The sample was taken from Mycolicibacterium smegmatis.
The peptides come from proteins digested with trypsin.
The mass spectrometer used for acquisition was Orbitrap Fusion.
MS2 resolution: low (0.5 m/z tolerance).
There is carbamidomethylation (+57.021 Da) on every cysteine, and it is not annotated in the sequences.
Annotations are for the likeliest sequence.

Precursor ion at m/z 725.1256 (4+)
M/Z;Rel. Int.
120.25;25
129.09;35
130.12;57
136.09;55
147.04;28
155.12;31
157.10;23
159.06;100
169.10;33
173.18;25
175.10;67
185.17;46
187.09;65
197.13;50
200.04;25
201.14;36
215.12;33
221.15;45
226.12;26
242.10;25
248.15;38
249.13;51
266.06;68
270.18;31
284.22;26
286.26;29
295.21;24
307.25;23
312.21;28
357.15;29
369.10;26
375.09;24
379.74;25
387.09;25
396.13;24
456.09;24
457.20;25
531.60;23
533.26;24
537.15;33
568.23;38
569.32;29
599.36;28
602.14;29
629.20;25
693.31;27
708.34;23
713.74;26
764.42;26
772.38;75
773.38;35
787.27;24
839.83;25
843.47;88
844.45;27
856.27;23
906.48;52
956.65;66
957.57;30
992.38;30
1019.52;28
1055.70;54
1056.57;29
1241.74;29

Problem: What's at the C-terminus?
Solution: Arginine, symbol R.

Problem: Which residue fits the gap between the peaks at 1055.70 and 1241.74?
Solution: Peak-to-peak difference 186.04; matches tryptophan (W), residue mass 186.08.

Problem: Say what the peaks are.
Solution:
120.25 → immonium F
159.06 → immonium W
175.10 → y_1+
248.15 → b_2-H2O+
249.13 → b_2-NH3+
266.06 → b_2+
295.21 → y_2-NH3+
312.21 → y_2+
375.09 → b_7++
537.15 → y_15+++
568.23 → y_5+
693.31 → b_14-H2O++ or y_20+++
772.38 → y_7+
773.38 → y_7+ isotope
843.47 → y_8+
844.45 → y_8+ isotope
956.65 → y_9+
957.57 → y_9+ isotope
992.38 → b_10+
1055.70 → y_10+
1056.57 → y_10+ isotope
1241.74 → y_11+

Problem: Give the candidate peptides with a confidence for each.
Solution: QHPSVLSADGPVTNGPVWVLAGFGAQHR
Estimated confidence: secure
Next best: nothing close

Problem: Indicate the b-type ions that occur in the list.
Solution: b2, b7 and b10.

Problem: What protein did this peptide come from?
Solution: Polyketide synthase PKS13 (pks13, I7FMV0), residues 712 to 739; number of other genes with the same peptide: 1.

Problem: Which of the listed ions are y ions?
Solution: y1, y2, y5, y7, y8, y9, y10, y11 and y15.

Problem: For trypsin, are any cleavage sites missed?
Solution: No.